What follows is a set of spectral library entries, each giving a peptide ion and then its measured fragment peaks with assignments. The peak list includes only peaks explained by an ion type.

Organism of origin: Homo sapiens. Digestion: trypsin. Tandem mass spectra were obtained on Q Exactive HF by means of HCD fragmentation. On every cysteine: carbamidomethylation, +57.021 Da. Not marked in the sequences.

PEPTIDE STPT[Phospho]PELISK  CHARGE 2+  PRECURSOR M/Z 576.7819
{129.103, 11} <y1-H2O>,
{130.087, 6} <y1-NH3>,
{147.113, 14} <y1>,
{161.092, 10} <a2>,
{189.087, 6} <b2>,
{234.145, 10} <y2>,
{433.753, 16} <y8-H3PO4^2>,
{482.742, 100} <y8^2>,
{686.409, 30} <y6>,
{769.449, 6} <y7-H3PO4>,
{866.500, 9} <y8-H3PO4>,
{964.476, 9} <y8>
Est. probability: 99%

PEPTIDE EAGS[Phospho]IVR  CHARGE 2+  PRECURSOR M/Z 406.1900
{173.093, 14} <a2>,
{175.119, 62} <y1>,
{183.077, 42} <b2-H2O>,
{228.650, 9} <y4-H3PO4^2>,
{257.161, 100} <y2-NH3>,
{274.188, 85} <y2>,
{292.680, 16} <y6-H3PO4^2>,
{387.272, 8} <y3>,
{456.293, 14} <y4-H3PO4>,
{513.314, 79} <y5-H3PO4>,
{584.352, 14} <y6-H3PO4>
Est. probability: 99%

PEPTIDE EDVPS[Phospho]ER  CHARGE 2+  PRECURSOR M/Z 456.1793
{175.119, 7} <y1>,
{217.082, 4} <a2>,
{227.066, 11} <b2-H2O>,
{235.622, 10} <y4-H3PO4^2>,
{245.077, 25} <b2>,
{284.610, 63} <y4^2>,
{304.162, 4} <y2>,
{326.134, 2} <b3-H2O>,
{344.145, 2} <b3>,
{373.183, 6} <y3-H3PO4>,
{470.236, 100} <y4-H3PO4>,
{471.160, 4} <y3>,
{568.213, 7} <y4>,
{569.305, 7} <y5-H3PO4>,
{684.331, 3} <y6-H3PO4>
Est. probability: 99%